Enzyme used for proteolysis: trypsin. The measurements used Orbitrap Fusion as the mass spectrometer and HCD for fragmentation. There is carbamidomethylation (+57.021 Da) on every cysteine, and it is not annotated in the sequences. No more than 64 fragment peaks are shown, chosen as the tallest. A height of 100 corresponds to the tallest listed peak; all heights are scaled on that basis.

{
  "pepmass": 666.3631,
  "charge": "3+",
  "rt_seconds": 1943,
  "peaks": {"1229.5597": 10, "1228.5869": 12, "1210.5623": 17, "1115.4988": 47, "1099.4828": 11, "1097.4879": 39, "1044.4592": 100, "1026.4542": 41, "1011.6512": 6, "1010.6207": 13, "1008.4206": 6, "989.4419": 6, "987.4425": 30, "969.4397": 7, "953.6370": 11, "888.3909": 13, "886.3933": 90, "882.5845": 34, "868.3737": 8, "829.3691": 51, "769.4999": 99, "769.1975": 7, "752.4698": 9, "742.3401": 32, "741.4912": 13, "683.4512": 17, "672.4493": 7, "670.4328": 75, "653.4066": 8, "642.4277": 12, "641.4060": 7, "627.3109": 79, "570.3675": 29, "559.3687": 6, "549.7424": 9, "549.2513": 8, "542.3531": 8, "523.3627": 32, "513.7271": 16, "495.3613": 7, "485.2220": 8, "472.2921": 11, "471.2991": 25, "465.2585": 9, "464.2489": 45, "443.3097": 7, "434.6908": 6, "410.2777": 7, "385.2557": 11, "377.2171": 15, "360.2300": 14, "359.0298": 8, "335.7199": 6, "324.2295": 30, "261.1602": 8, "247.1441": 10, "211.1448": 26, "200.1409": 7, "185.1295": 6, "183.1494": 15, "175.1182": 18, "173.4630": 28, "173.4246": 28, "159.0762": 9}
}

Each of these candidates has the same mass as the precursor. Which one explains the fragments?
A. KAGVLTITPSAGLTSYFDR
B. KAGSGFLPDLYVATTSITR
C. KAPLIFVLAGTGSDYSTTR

KAPLIFVLAGTGSDYSTTR (C).

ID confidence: 99%
Marked peaks: {"159.0762": "int. GT", "175.1182": "y(1)", "183.1494": "int. PL-CO", "185.1295": "int. LA", "200.1409": "b(2)", "211.1448": "int. PL", "247.1441": "int. FV", "261.1602": "int. IF", "324.2295": "int. PLI", "335.7199": "b(6) 2+", "360.2300": "int. IFV", "377.2171": "y(3)", "385.2557": "b(7) 2+", "410.2777": "b(4)", "434.6908": "y(8)-H2O 2+", "464.2489": "y(4)", "471.2991": "int. PLIF", "485.2220": "y(9)-H2O 2+", "513.7271": "y(10)-H2O 2+", "523.3627": "b(5)", "549.2513": "y(11)-H2O 2+", "549.7424": "y(11)-NH3 2+", "570.3675": "int. PLIFV", "627.3109": "y(5)", "653.4066": "b(6)-NH3", "670.4328": "b(6)", "683.4512": "int. PLIFVL", "742.3401": "y(6)", "752.4698": "b(7)-NH3", "769.4999": "b(7)", "829.3691": "y(7)", "882.5845": "b(8)", "886.3933": "y(8)", "969.4397": "y(9)-H2O", "987.4425": "y(9)", "1026.4542": "y(10)-H2O", "1044.4592": "y(10)", "1097.4879": "y(11)-H2O", "1115.4988": "y(11)", "1228.5869": "y(12)"}